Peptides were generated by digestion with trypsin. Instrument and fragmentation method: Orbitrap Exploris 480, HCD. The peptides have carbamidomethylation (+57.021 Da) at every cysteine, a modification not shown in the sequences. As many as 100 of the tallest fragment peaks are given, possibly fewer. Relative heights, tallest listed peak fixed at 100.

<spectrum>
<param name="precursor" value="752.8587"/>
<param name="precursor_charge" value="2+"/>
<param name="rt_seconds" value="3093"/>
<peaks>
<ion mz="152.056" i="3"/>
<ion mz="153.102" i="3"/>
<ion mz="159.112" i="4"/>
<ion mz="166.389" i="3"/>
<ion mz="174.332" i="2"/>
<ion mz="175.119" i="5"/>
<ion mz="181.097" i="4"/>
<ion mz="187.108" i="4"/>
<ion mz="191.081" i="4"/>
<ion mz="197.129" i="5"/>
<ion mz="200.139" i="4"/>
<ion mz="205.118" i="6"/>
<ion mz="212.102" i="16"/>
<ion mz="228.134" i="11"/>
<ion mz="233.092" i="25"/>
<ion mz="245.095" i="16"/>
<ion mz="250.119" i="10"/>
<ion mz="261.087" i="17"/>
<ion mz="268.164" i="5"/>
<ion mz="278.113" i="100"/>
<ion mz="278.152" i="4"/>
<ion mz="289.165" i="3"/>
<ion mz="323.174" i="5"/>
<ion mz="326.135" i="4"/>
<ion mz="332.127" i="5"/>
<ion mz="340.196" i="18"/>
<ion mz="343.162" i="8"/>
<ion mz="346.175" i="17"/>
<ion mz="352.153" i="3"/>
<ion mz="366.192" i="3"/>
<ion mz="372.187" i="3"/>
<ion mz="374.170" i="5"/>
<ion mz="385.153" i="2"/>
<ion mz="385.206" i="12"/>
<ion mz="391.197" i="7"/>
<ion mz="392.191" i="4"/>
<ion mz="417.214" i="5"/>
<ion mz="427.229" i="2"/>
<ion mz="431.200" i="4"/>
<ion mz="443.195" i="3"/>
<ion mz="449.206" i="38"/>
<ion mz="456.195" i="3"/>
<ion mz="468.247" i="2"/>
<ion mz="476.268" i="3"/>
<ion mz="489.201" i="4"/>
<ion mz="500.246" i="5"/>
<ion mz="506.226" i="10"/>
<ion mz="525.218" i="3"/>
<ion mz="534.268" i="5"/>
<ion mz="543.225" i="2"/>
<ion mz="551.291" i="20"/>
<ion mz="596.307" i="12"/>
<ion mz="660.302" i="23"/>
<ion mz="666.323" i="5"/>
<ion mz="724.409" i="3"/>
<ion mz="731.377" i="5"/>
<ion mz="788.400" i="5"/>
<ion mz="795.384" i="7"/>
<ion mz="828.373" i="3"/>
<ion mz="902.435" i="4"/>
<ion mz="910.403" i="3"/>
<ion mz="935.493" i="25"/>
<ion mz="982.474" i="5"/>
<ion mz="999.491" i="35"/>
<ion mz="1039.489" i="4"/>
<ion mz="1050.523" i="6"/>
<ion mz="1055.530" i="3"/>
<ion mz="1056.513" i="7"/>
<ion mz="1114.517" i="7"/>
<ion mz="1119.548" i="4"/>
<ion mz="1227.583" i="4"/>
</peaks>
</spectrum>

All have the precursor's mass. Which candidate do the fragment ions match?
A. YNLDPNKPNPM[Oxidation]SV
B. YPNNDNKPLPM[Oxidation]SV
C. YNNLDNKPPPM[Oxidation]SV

It's A: YNLDPNKPNPM[Oxidation]SV. Matched ions (b and y): 13 for A, 5 for B and 6 for C.

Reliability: 0.99
Peak labels: 187.108 is y2-H2O+, 200.139 is int(NL-CO), 205.118 is y2+, 212.102 is int(PN), 228.134 is int(NL), 245.095 is int(PM[Oxidation]), 250.119 is a2+, 261.087 is b2-NH3+, 278.113 is b2+, 332.127 is int(PM[Oxidation]S), 340.196 is int(PNK), 343.162 is int(NLD), 352.153 is y3+, 374.170 is b3-NH3+, 385.206 is y4-CH4SO+, 391.197 is b3+, 431.200 is y4-H2O+, 449.206 is y4+, 468.247 is y9-CH4SO++, 489.201 is b4-NH3+, 500.246 is y9++, 506.226 is b4+, 543.225 is int(PNPM[Oxidation]S), 551.291 is int(PNKPN), 596.307 is y6-CH4SO+, 660.302 is y6+, 788.400 is y7+, 902.435 is y8+, 935.493 is y9-CH4SO+, 982.474 is y9-NH3+, 999.491 is y9+, 1039.489 is b9-NH3+, 1050.523 is y10-CH4SO+, 1056.513 is b9+, 1114.517 is y10+